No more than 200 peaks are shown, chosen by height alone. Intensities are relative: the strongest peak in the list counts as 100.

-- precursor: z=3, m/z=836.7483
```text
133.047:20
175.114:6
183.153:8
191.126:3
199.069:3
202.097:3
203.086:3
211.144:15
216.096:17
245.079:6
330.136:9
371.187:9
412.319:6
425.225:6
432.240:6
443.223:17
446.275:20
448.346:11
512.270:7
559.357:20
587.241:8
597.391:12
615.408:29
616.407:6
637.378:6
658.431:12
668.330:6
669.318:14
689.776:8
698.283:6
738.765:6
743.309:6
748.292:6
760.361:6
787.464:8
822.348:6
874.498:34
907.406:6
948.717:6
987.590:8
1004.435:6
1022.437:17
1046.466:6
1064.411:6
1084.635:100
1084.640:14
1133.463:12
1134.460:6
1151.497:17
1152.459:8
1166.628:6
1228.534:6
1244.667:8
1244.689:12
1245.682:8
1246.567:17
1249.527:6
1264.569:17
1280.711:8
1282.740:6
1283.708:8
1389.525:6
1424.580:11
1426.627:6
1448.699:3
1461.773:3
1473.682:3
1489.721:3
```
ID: NTNISETFDELC(cam)PISEVISALR (confident, 99%)
Mods: carbamidomethylation on C12; Theoretical neutral mass: 2507.2214 Da; Error: +0.7 ppm; Backbone bonds with an ion: 15 of 21; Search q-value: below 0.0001; Measured neutral mass: 2507.223 Da; Stretches of unproven order: N1-T2, S5-T7, S19-R22
Fragment annotation: 446.275 = y4, 559.357 = y5, 658.431 = y6, 787.464 = y7, 874.498 = y8, 987.590 = y9, 1084.635 = y10, 1244.667 = y11, 216.096 = b2, 330.136 = b3, 443.223 = b4, 760.361 = b7, 907.406 = b8, 1022.437 = b9, 1151.497 = b10, 1264.569 = b11, 1424.580 = b12, 199.069 = b2-17, 743.309 = b7-17, 1004.435 = b9-18, 1133.463 = b10-18, 1246.567 = b11-18, 211.144 = internal PI, 1134.460 = b10-18+i

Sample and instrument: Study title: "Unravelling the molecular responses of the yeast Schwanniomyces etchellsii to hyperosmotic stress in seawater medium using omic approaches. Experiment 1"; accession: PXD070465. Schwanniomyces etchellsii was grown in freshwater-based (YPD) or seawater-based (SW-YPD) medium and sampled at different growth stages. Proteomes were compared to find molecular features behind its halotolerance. Peptides were generated by digestion with trypsin. MS used: TripleTOF 6600+.